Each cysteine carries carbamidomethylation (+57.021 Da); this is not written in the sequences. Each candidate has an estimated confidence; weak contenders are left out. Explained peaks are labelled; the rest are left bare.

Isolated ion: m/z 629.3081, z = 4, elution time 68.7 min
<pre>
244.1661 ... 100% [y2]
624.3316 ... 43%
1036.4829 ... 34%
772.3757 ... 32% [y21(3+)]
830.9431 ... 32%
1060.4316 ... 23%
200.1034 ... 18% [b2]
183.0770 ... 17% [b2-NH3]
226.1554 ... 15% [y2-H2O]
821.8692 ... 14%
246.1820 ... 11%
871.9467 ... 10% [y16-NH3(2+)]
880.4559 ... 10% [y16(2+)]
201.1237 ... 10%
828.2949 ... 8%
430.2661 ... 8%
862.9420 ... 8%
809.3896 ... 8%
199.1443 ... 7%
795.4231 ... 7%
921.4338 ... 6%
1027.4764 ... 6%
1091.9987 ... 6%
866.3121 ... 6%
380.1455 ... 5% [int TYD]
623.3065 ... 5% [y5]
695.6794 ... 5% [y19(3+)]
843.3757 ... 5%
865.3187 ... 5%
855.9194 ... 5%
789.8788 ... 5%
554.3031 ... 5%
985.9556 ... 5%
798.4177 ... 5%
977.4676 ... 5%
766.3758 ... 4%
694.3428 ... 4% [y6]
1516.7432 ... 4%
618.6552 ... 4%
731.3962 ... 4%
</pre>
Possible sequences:
#1 AQTEMGHGTHLRGLETTATYDPK, probability 90%
Theoretical neutral mass: 2513.1969 Da; Matched intensity: 43%; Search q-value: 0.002; Residues the ladder does not order: A1-Q2, T3-E4, M5-H7, G8-T17, T19-D21, P22-K23

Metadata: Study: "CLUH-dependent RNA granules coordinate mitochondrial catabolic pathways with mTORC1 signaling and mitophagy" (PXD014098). Organism(s): Mus musculus. The sample: material: primary hepatocytes; genotype: liver-specific Cluh knockout. Digestion of the proteins employed trypsin. Acquired on Q Exactive with HCD.